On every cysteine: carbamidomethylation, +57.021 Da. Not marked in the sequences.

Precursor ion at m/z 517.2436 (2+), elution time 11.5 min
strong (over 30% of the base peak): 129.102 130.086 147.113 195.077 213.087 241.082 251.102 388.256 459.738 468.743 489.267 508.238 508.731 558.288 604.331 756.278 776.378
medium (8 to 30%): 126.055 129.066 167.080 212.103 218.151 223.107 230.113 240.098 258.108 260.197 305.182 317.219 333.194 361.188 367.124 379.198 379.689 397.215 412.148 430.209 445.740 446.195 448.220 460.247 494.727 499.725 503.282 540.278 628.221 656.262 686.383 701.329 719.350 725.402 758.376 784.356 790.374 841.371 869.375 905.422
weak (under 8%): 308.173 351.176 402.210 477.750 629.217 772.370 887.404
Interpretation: QEGDTDAGLK (0.99)
Mods: none
Elemental formula: C41H68N12O19
Theoretical neutral mass: 1032.4724 Da
Intensity explained: 52%
Bonds covered: 8 of 9
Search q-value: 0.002
Organism: Homo sapiens
Precursor neutral mass: 1032.473 Da
Order not shown by the fragments: G3-D4
Matched peaks: 147.113 -> y1, 260.197 -> y2, 317.219 -> y3, 388.256 -> y4, 503.282 -> y5, 604.331 -> y6, 776.378 -> y8, 905.422 -> y9, 258.108 -> b2, 129.102 -> y1-H2O, 130.086 -> y1-NH3, 351.176 -> y7-H2O(2+), 379.689 -> y8-H2O(2+), 887.404 -> y9-H2O, 240.098 -> b2-H2O, 241.082 -> b2-NH3, 412.148 -> b4-H2O, 628.221 -> b6-H2O, 756.278 -> b8-H2O, 230.113 -> a2, 508.238 -> prec-H2O(2+), 508.731 -> prec-NH3(2+), 129.066 -> int AG

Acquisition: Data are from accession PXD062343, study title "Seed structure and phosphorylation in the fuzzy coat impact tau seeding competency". The specimen is from Homo sapiens. Sample conditions: treatment: GSK3 beta + SAPK4 (MAPK13) + CK1 delta kinases. Protease used: trypsin. Spectra were recorded on Orbitrap Exploris 480 using HCD fragmentation.